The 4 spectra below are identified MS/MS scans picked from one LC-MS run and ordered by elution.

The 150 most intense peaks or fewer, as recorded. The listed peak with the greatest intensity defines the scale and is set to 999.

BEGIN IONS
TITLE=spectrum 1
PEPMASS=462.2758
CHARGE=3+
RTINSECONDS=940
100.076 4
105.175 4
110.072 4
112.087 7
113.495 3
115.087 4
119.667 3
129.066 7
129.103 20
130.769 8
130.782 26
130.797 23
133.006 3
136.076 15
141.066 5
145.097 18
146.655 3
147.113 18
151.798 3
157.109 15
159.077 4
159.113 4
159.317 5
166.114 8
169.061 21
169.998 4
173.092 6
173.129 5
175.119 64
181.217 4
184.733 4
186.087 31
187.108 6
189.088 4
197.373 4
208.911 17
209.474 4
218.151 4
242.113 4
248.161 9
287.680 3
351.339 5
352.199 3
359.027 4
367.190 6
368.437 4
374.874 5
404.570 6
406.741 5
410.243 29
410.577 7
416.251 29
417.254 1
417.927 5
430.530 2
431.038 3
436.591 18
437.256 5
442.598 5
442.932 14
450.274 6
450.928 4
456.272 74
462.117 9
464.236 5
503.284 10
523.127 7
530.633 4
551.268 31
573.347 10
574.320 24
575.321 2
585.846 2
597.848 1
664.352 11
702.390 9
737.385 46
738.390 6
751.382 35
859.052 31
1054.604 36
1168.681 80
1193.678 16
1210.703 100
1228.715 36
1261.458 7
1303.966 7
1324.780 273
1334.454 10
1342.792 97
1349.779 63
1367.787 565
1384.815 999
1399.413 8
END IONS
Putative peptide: RRLKEEIERR
How sure: 0.90
Elemental formula: C57H105N23O17
Bonds covered: 6 of 9
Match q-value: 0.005
Protein: Caldesmon (CALD1, Q05682)
Interpreted peaks: 175.119 = y1 | 166.114 = y2++ | 573.347 = y4 | 702.390 = y5 | 1228.715 = y9 | 410.243 = y9+++ | 157.109 = b2++ | 406.741 = b6++ | 1054.604 = b8 | 1210.703 = b9 | 1193.678 = b9-NH3 | 456.272 = precursor-H2O+++ | 1384.815 = precursor | 112.087 = imm. R-NH3 | 410.577 = y9+++ 13C
Further peaks fit a co-eluting peptide: ATSISSETK/2 at m/z 462.24, with 147.113 = y1 | 173.092 = b2 | 248.161 = y2 | 464.236 = y4 | 551.268 = y5 | 664.352 = y6 | 751.382 = y7

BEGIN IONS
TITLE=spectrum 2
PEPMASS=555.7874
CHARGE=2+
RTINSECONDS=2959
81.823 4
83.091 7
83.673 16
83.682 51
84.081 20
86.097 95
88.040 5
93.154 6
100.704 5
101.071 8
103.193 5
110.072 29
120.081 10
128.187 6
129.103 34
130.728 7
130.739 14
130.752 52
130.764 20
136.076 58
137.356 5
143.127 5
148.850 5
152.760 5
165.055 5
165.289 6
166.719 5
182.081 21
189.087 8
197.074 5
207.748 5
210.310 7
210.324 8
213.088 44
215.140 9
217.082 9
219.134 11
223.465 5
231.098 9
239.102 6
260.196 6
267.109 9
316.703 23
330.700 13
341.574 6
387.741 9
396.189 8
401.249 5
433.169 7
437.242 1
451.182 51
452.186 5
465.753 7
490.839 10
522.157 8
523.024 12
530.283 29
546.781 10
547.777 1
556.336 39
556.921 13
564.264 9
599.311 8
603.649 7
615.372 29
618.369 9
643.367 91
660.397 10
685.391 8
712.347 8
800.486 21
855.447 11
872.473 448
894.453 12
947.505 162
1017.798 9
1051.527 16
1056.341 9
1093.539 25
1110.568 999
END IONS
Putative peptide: RRAYLPDGY
How sure: 0.90
Elemental formula: C50H75N15O14
Bonds covered: 4 of 8
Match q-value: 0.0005
Protein: CGG triplet repeat-binding protein 1 (CGGBP1, Q9UFW8)
Interpreted peaks: 182.081 = y1 | 239.102 = y2 | 451.182 = y4 | 564.264 = y5 | 660.397 = b5 | 330.700 = b5++ | 872.473 = b7 | 433.169 = y4-H2O | 530.283 = b4-NH3 | 643.367 = b5-NH3 | 855.447 = b7-NH3 | 546.781 = precursor-H2O++ | 1110.568 = precursor | 86.097 = imm. L/I | 88.040 = imm. D | 136.076 = imm. Y | 452.186 = y4 13C

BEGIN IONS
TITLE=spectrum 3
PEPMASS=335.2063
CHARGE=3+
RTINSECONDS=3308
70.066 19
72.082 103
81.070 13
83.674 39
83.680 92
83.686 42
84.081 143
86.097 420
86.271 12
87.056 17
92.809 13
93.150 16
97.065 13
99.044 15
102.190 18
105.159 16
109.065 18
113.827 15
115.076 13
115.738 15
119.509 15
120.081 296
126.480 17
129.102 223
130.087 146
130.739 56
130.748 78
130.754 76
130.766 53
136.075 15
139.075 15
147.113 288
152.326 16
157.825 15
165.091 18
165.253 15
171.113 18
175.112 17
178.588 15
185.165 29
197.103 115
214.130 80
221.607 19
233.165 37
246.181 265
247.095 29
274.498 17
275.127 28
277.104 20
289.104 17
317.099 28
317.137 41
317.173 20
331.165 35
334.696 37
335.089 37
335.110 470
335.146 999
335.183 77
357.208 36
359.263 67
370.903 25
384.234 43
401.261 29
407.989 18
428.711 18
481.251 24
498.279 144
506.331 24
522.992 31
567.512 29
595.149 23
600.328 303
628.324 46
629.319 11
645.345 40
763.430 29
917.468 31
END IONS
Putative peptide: GRIGNFIVK
How sure: 0.99
Elemental formula: C46H78N14O11
Bonds covered: 6 of 8
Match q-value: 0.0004
Protein: Sorbitol dehydrogenase (SORD, Q00796)
Interpreted peaks: 147.113 = y1 | 246.181 = y2 | 359.263 = y3 | 506.331 = y4 | 214.130 = b2 | 384.234 = b4 | 498.279 = b5 | 645.345 = b6 | 129.102 = y1-H2O | 130.087 = y1-NH3 | 197.103 = b2-NH3 | 481.251 = b5-NH3 | 628.324 = b6-NH3 | 171.113 = int(IG) | 72.082 = imm. V | 84.081 = imm. K-NH3 | 86.097 = imm. L/I | 87.056 = imm. N | 120.081 = imm. F

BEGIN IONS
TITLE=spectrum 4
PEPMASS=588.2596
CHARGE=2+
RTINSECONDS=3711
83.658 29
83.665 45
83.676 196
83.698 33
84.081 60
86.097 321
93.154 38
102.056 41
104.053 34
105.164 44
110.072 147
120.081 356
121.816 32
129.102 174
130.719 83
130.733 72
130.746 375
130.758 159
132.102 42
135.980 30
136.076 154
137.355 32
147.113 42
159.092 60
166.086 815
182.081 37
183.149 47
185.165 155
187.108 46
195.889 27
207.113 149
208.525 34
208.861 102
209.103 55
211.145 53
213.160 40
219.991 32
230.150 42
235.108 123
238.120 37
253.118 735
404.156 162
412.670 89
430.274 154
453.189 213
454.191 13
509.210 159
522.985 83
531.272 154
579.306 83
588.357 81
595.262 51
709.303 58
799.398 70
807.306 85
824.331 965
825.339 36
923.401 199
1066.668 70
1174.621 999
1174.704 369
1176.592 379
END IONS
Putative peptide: WEHAANDVSF
How sure: 0.99
Elemental formula: C53H70N14O17
Bonds covered: 6 of 9
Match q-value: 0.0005
Protein: Signal transducer and activator of transcription 1-alpha/beta (STAT1, P42224)
Interpreted peaks: 166.086 = y1 | 253.118 = y2 | 453.189 = b3 | 595.262 = b5 | 709.303 = b6 | 824.331 = b7 | 412.670 = b7++ | 923.401 = b8 | 235.108 = y2-H2O | 807.306 = b7-NH3 | 404.156 = b7-NH3++ | 187.108 = int(VS) | 209.103 = int(HA) | 102.056 = imm. E | 110.072 = imm. H | 120.081 = imm. F | 159.092 = imm. W | 454.191 = b3 13C | 825.339 = b7 13C

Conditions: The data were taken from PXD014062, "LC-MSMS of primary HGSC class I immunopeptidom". Sample species: Homo sapiens. Survey of the MHC class I immunopeptidome of primary high-grade serous ovarian cancer tumors to find tumor-specific antigens, including those from non-exonic and aberrantly expressed sequences. Each tumor was analysed separately, with some tumors injected twice; there are no treatment or control groups. Sample conditions: material: ovarian tumor tissue; clinical group: high-grade serous ovarian carcinoma; extract: MHC class I immunoprecipitated peptides (W6/32). The analysis was done without digesting the sample with a protease. For these measurements the instrument was Q Exactive HF.